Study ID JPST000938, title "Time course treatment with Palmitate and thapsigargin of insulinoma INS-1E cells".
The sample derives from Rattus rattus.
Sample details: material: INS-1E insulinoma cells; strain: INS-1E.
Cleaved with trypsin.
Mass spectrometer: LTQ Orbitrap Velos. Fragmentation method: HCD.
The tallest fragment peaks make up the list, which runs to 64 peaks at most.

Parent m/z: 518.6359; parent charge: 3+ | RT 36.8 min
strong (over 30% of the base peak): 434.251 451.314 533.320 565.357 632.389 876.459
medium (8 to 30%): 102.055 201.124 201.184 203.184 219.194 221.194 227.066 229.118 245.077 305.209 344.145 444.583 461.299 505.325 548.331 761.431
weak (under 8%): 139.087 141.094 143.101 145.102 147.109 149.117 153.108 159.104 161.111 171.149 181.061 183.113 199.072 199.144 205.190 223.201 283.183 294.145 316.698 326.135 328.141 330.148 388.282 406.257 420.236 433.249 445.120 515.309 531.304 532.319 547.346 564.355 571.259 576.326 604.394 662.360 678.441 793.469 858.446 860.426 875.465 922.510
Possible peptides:
* [iTRAQ8plex]-EVVEDINK[iTRAQ8plex] (prob. 99%)
PTMs: an iTRAQ 8-plex tag on the N-terminus and an iTRAQ 8-plex tag on K8; Calculated monoisotopic mass: 1552.8922 Da; Precursor mass error: -4.1 ppm; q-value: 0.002; Order not fixed by the main ion series: none
Matched peaks: 102.055 (E immonium), 171.149 (int VV-CO), 199.144 (int VV), 201.124 (int VE-CO), 227.066 (int ED-H2O), 229.118 (int VE), 245.077 (int ED), 283.183 (y2 2+), 305.209 (cleaved tag), 326.135 (int VED-H2O), 344.145 (int VED), 406.257 (a1), 434.251 (b1), 451.314 (y1), 505.325 (a2), 515.309 (b2-H2O), 533.320 (b2), 547.346 (y2-H2O), 548.331 (y2-NH3), 565.357 (y2), 604.394 (a3), 632.389 (b3), 678.441 (y3), 761.431 (b4), 793.469 (y4), 858.446 (b5-H2O), 876.459 (b5), 922.510 (y5)